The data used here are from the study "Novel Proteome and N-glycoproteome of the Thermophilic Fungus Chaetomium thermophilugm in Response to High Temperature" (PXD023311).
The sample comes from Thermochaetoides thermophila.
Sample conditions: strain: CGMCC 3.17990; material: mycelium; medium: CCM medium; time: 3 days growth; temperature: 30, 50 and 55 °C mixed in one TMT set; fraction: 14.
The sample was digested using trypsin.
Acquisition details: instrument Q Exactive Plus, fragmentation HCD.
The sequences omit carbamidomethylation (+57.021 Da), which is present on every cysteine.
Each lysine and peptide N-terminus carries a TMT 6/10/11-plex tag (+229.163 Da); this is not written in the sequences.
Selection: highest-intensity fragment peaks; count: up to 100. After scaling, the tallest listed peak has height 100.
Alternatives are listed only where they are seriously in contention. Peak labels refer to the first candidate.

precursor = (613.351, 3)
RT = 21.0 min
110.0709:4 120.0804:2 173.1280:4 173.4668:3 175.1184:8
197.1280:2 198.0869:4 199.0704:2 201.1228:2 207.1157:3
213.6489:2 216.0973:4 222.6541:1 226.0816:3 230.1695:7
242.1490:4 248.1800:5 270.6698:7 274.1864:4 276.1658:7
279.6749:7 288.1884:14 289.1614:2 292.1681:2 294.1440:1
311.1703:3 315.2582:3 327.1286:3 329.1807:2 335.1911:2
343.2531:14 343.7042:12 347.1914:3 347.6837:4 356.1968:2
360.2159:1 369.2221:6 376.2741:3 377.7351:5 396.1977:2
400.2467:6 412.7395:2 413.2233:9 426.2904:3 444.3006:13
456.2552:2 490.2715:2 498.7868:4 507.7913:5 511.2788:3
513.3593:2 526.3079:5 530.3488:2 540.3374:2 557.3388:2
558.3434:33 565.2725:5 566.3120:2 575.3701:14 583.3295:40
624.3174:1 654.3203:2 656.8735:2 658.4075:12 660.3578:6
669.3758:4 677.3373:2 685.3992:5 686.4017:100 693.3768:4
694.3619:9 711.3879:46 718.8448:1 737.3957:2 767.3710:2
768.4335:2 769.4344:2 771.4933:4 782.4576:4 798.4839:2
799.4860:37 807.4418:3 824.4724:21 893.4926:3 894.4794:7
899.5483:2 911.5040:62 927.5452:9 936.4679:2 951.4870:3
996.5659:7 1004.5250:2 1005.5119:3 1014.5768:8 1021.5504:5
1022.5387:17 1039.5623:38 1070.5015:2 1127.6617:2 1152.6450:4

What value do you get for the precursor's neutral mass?
Using (m/z − 1.00728) × 3, the mass is 1837.031 Da.

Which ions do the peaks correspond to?
686.4017 = b4; 911.5040 = y8; 711.3879 = y6; 583.3295 = y5; 1039.5623 = y9; 799.4860 = b5; 558.3434 = b3; 824.4724 = y7; 1022.5387 = y9-NH3; 343.2531 = b1; 444.3006 = b2; 658.4075 = a4; 413.2233 = y3; 694.3619 = y6-NH3; 927.5452 = b6; 1014.5768 = b7; 175.1184 = y1; 996.5659 = b7-H2O; 276.1658 = y2; 894.4794 = y8-NH3; 230.1695 = intact tag; 526.3079 = y4; 1021.5504 = y9-H2O; 669.3758 = b4-NH3; 198.0869 = int(TN-H2O); 242.1490 = int(QL); 771.4933 = a5; 216.0973 = int(TN); 693.3768 = y6-H2O; 782.4576 = b5-NH3; 347.6837 = y6-NH3++; 1152.6450 = y10; 110.0709 = immonium H; 173.1280 = int(SL-CO); 426.2904 = b2-H2O; 347.1914 = y6-H2O++; 893.4926 = y8-H2O; 511.2788 = y9-H2O++; 315.2582 = a1; 311.1703 = int(LQS-H2O); 207.1157 = y3++; 807.4418 = y7-NH3; 396.1977 = y3-NH3; 456.2552 = y8++; 292.1681 = y5++; 329.1807 = int(LQS); 540.3374 = b3-H2O; 530.3488 = a3; 1127.6617 = b8; 201.1228 = int(SL); 356.1968 = y6++; 412.7395 = y7++; 899.5483 = a6

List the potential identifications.
#1 ITNQLQSLQGLHTR | near certain, 99%

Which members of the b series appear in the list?
b1, b2, b3, b4, b5, b6, b7 and b8.